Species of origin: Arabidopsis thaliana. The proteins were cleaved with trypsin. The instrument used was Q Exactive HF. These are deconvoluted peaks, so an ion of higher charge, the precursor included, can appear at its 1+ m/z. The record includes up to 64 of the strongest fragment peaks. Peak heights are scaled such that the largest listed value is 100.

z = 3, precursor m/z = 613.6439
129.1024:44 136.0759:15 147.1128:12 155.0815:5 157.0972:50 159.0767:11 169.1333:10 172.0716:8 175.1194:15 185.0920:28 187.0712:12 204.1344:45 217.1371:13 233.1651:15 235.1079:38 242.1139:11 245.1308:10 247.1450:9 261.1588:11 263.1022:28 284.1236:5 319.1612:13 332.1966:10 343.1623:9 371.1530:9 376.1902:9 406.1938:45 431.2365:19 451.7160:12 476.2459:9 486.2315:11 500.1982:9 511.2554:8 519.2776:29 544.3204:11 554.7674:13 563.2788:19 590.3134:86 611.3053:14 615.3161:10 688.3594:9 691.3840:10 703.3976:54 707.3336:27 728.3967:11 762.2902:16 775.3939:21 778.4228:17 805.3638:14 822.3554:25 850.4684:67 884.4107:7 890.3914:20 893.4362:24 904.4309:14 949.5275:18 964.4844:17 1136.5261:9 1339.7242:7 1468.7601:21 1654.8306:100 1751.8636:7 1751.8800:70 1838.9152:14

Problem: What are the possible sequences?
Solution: SPGEEFDKVFLAISDGK
How sure: confident

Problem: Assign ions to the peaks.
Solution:
147.1128  y1
204.1344  y2
319.1612  y3
406.1938  y4
519.2776  y5
590.3134  y6
703.3976  y7
850.4684  y8
949.5275  y9
1339.7242  y12
1468.7601  y13
1654.8306  y15
1751.8800  y16
185.0920  b2
242.1139  b3
371.1530  b4
500.1982  b5
762.2902  b7
890.3914  b8
1136.5261  b10
129.1024  y1-H2O
486.2315  b9-H2O²⁺
157.0972  a2
343.1623  a4
1838.9152  parent
155.0815  internal PG
159.0767  internal GE-CO
187.0712  internal GE
233.1651  internal FL-CO
235.1079  internal FD-CO
247.1450  internal VF
261.1588  internal FL
263.1022  internal FD
284.1236  internal PGE
332.1966  internal FLA